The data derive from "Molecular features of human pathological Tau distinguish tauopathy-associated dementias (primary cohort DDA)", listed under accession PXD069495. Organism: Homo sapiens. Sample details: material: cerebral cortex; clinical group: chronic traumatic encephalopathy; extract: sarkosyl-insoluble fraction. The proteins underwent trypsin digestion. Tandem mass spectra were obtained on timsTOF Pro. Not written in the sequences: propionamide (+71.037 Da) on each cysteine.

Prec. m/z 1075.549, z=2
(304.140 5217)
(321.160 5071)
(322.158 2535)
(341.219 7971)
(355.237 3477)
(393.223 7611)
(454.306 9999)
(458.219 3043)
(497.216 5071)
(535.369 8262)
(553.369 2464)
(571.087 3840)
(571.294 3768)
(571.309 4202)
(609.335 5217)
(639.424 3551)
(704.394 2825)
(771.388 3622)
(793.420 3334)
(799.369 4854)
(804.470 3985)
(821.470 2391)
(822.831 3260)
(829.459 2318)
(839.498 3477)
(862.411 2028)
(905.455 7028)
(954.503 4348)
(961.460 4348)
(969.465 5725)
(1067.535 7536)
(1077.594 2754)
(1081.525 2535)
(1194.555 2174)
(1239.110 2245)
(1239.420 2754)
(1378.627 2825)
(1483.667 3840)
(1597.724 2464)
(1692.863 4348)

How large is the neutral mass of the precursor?
2149.083 Da. Working: subtract the proton mass 1.00728 from the m/z, then multiply by 2.

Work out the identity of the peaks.
y2 at 321.160, y3 at 458.219, y4 at 571.309, y8 at 1081.525, y12 at 1483.667, y13 at 1597.724, y13++ at 799.369, y15++ at 905.455, y16++ at 969.465, b3 at 341.219, b4 at 454.306, b5 at 553.369, b8 at 839.498, b15 at 1692.863, b5-H2O at 535.369, int LQL at 355.237

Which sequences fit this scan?
VLQLVNATTEYAEFLHCK
P(correct): 0.99

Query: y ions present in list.
y2, y3, y4, y8, y12, y13, y15 and y16.

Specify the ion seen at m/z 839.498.
The identity of the m/z 839.498 peak is b8: the first 8 residues (VLQLVNAT), charge 1+.

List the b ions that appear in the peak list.
b3, b4, b5, b8 and b15.

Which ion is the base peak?
The ion at m/z 454.306 is b4, corresponding to the first 4 residues (VLQL), charge 1+.